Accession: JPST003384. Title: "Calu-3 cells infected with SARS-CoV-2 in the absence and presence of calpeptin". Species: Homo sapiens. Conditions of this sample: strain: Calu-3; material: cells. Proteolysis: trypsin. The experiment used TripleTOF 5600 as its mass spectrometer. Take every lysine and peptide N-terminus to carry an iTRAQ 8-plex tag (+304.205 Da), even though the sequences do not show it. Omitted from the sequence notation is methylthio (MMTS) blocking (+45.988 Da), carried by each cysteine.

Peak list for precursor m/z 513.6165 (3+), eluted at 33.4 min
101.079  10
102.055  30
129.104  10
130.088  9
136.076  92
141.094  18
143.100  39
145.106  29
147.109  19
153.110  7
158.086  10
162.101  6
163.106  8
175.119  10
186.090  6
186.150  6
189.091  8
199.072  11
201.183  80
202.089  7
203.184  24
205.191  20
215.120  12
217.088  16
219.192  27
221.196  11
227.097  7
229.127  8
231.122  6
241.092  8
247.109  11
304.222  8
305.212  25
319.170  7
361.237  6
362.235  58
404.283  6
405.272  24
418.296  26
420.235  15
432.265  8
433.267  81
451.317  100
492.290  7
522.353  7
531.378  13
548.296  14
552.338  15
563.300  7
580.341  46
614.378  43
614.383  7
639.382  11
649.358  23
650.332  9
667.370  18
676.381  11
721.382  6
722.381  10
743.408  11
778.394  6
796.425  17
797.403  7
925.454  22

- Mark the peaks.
  451.317 [y1], 614.383 [y2], 362.235 [b1], 433.267 [b2], 580.341 [b3], 667.370 [b4], 796.425 [b5], 925.454 [b6], 649.358 [b4-H2O], 778.394 [b5-H2O], 405.272 [a2], 552.338 [a3], 102.055 [E immonium], 136.076 [Y immonium], 305.212 [intact tag]

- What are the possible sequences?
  {"GAFSEEYK": "99%"}

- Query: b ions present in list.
  b1, b2, b3, b4, b5 and b6.

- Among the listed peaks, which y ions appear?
  y1 and y2.

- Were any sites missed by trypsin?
  Count: 0.

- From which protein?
  2',3'-cyclic-nucleotide 3'-phosphodiesterase (CNP, P09543), residues 94 to 101.